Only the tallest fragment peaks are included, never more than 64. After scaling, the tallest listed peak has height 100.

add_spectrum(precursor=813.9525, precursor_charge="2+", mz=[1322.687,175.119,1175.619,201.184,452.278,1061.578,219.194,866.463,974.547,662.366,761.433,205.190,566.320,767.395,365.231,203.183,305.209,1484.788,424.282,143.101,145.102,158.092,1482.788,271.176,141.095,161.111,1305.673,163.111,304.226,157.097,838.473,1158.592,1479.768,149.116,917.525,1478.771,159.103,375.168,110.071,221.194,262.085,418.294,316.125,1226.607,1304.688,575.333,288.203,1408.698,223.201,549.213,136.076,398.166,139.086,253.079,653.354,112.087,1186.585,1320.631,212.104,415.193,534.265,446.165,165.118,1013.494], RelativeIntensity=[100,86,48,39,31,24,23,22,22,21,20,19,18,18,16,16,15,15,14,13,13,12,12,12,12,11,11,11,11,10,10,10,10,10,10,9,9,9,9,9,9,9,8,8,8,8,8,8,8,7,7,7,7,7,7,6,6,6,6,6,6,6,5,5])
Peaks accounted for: 175.119 y1, 288.203 y2, 575.333 y5, 662.366 y6, 761.433 y7, 917.525 y9, 974.547 y10, 1061.578 y11, 1175.619 y12, 452.278 b1, 566.320 b2, 653.354 b3, 767.395 b5, 866.463 b6, 1226.607 b10, 158.092 y1-17, 271.176 y2-17, 1158.592 y12-17, 1322.687 b11-17, 424.282 a1, 838.473 a6, 157.097 int. GV, 262.085 int. SAC, 316.125 int. NSGG, 375.168 int. SACL, 112.087 Imm-R-17
Putative peptide: [iTRAQ8plex]-FNSGGVVSACLIR (firm, 99%)
PTMs: an iTRAQ 8-plex tag on the N-terminus; Precursor error: +2.4 ppm; Intensity explained: 58%; Bonds covered: 11 of 12; Source protein: Uncharacterized protein (PHATRDRAFT_50236, B7GDE6); Residues: 222-234; Organism: Phaeodactylum tricornutum; Neutral mass: 1625.890 Da

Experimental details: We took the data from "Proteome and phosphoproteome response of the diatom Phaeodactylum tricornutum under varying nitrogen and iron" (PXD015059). Sample organism: Phaeodactylum tricornutum. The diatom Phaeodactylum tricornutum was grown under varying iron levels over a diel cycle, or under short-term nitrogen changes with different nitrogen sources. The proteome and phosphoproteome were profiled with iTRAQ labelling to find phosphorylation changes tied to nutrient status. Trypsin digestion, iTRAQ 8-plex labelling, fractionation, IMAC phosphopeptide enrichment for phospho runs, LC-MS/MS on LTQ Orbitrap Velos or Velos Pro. The digestion used trypsin. Acquisition instrument: LTQ Orbitrap Velos.